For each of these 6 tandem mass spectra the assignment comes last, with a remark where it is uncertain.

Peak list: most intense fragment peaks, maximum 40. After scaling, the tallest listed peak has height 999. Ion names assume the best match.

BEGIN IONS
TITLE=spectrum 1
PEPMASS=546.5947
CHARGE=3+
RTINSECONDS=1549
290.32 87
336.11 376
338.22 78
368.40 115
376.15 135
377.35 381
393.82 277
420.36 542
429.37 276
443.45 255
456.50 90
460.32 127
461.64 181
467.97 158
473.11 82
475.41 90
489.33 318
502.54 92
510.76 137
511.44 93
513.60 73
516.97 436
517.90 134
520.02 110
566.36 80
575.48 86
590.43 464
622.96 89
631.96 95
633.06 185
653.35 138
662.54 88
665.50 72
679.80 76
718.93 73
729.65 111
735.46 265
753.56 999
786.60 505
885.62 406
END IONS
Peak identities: {"y3 +NDK": 376.15, "y4 +L": 489.33, "y5 +T": 590.43, "y6 +Y": 753.56, "y6++": 377.35, "b6": 729.65, "b7 +G": 786.60, "b7++": 393.82, "b8 +V": 885.62, "b8++": 443.45, "b10++ +YT": 575.48, "b11++ +L": 631.96, "y6-H2O": 735.46, "b11-H2O++": 622.96, "b12-H2O++": 679.80}
Ranking: {"[+57.0215]-LRTEGDGVYTLNDK": "20%", "LRTE[+57.0215]GDGVYTLNDK": "10%", "LRTEGD[+57.0215]GVYTLNDK": "10%", "something unlisted": "60%"}
Localization is not certain.
Precursor neutral mass: 1636.762 Da

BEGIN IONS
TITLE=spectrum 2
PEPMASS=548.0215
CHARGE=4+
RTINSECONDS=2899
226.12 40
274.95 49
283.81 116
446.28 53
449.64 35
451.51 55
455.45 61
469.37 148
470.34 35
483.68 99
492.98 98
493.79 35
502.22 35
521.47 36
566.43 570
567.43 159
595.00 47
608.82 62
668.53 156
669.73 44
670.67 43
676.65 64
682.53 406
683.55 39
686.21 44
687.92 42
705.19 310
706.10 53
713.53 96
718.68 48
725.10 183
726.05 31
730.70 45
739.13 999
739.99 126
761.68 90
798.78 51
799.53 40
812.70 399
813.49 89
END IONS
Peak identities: none made
Ranking: unknown
Precursor neutral mass: 2188.057 Da

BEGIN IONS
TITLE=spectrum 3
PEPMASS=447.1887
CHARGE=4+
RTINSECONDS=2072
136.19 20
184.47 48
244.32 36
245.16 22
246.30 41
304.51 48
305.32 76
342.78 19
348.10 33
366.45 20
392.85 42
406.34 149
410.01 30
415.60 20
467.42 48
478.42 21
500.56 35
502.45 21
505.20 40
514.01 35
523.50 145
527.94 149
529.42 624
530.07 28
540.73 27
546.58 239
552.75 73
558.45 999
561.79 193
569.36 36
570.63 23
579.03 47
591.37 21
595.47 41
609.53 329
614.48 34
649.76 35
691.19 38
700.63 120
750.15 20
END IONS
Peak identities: {"y2 +AR": 246.30, "y3 +C[+57.0215]": 406.34, "y4 +Y": 569.36, "y8++": 502.45, "y9++ +D[+37.9469]": 579.03, "y10++ +A": 614.48, "y12++ +TA": 700.63, "y13++ +V": 750.15, "b10++": 478.42, "b11++ +V": 527.94, "b12++ +Y": 609.53, "Y immonium": 136.19}
Ranking: {"LSSVTAADTAVYYC[+57.0215]AR and a calcium ion in place of two protons (+37.947 Da), position not fixed by the fragments": "40%", "something unlisted": "60%"}
Precursor neutral mass: 1784.726 Da

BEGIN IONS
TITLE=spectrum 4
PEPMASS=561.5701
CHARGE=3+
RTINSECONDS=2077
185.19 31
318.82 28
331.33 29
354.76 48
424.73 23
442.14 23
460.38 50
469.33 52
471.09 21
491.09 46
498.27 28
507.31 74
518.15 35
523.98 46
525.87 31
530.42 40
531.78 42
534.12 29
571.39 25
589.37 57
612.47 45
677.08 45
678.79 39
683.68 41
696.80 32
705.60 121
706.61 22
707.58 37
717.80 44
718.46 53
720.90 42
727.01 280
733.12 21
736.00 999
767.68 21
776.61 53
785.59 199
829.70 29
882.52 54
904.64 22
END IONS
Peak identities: {"y3 +GVR": 331.33, "y4 +E": 460.38, "y5 +E": 589.37, "y6 +E": 718.46, "y8 +SV": 904.64, "y13++": 707.58, "y14++ +G": 736.00, "y15++ +V": 785.59, "b12++": 612.47, "b14++ +EG": 705.60, "y5-H2O": 571.39, "y14-H2O++": 727.01, "a2": 185.19}
Ranking: {"LVGGPMDASVEEEGVR with a calcium ion in place of two protons (+37.947 Da) (unlocalised)": "90%"}
Precursor neutral mass: 1681.688 Da

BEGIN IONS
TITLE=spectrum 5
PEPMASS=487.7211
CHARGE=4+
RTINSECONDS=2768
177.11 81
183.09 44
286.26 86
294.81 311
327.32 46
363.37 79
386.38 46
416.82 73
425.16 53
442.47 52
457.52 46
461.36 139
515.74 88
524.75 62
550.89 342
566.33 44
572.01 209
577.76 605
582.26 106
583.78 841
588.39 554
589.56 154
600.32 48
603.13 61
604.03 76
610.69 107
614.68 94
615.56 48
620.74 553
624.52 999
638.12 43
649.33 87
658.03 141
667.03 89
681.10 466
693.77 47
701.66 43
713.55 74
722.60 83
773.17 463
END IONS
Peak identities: {"y3 +TDK": 363.37, "y5 +PQ": 588.39, "y5++": 294.81, "y11++": 658.03, "y12++ +E": 722.60, "y13++ +T": 773.17, "b10++": 550.89, "b11++ +F": 624.52, "b12++ +L": 681.10, "b2-NH3": 183.09, "y5 iso1": 589.56}
Ranking: {"AQGFTEDTIVFLPQTDK + a potassium ion in place of a proton (+37.956 Da) (site open)": "40%", "something unlisted": "60%"}
Precursor neutral mass: 1946.855 Da

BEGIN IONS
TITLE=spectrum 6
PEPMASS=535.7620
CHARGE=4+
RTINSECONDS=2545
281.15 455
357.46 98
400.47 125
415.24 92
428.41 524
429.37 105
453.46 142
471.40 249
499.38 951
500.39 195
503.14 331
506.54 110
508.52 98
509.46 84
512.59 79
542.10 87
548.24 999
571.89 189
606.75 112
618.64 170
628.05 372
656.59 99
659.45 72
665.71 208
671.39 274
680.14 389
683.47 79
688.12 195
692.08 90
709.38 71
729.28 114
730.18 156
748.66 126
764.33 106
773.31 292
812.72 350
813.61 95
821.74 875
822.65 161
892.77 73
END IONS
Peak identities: {"y10++": 606.75, "y11++ +F": 680.14, "y12++ +V": 729.28, "y13++ +S": 773.31, "y14++ +P": 821.74, "y16++ +AA": 892.77, "b4": 428.41, "b5 +A": 499.38, "b7 +PS": 683.47, "b15++": 812.72, "b4 iso1": 429.37, "b5 iso1": 500.39}
Ranking: {"RTVAAPSVFIFPPSDEQLK + a calcium ion in place of two protons (+37.947 Da) (site open)": "90%"}
Precursor neutral mass: 2139.019 Da

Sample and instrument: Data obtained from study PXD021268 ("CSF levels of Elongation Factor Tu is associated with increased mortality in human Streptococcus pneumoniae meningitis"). Taxonomy: Homo sapiens. Peptides were generated by digestion with trypsin. Instrument and fragmentation method: LTQ Orbitrap, CID. Low-resolution MS/MS; allow 0.5 m/z on fragment masses.